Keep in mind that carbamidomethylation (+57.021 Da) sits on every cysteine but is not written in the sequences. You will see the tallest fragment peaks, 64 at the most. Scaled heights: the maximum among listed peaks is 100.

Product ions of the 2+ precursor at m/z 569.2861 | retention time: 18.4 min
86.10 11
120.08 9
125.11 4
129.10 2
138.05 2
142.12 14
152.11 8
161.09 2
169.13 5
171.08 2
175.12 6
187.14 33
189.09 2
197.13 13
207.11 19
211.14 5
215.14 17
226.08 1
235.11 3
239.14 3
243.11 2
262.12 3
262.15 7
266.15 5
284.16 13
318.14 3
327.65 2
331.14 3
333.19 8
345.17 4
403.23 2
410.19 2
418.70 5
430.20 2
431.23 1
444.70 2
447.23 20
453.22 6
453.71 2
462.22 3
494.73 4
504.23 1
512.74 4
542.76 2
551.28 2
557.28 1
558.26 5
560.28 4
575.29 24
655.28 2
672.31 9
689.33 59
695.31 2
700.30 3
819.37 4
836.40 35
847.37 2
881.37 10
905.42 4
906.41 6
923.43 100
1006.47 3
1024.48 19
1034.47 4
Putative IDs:
#1 LTSFNQNASR, probability 0.99
PTMs: none | Formula: C47H76N16O17 | Calculated monoisotopic mass: 1136.5574 Da | Share of listed intensity explained: 84% | From protein: C-terminal processing peptidase (KIW84_063777, A0A9D4WAS5) | Protein positions: 337-346 | Measured neutral mass: 1136.558 Da | Order not shown by the fragments: none
Fragment ions: 86.10 = immonium L/I; 120.08 = immonium F; 161.09 = int(TS-28); 171.08 = int(TS-18); 175.12 = y1; 187.14 = a2; 189.09 = int(TS); 197.13 = b2-18; 207.11 = int(SF-28); 215.14 = b2; 235.11 = int(SF); 243.11 = int(NQ); 262.12 = int(FN); 262.15 = y2; 284.16 = b3-18; 333.19 = y3; 345.17 = y6^2+; 410.19 = y7-17^2+; 418.70 = y7^2+; 430.20 = y4-17; 431.23 = b4-18; 447.23 = y4; 453.22 = y8-18^2+; 453.71 = y8-17^2+; 462.22 = y8^2+; 504.23 = y9-17^2+; 512.74 = y9^2+; 557.28 = y5-18; 558.26 = y5-17; 560.28 = prec-18^2+; 575.29 = y5; 672.31 = y6-17; 689.33 = y6; 819.37 = y7-17; 836.40 = y7; 905.42 = y8-18; 906.41 = y8-17; 923.43 = y8; 1006.47 = y9-18; 1024.48 = y9

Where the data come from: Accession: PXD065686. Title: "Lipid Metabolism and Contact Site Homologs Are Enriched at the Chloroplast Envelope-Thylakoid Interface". Derived from Lathyrus oleraceus. Experimental condition: material: chloroplast membrane fraction; extract: sucrose gradient membrane fraction, in-gel tryptic digest. Peptides were produced with trypsin as the protease. Instrument | Orbitrap Eclipse.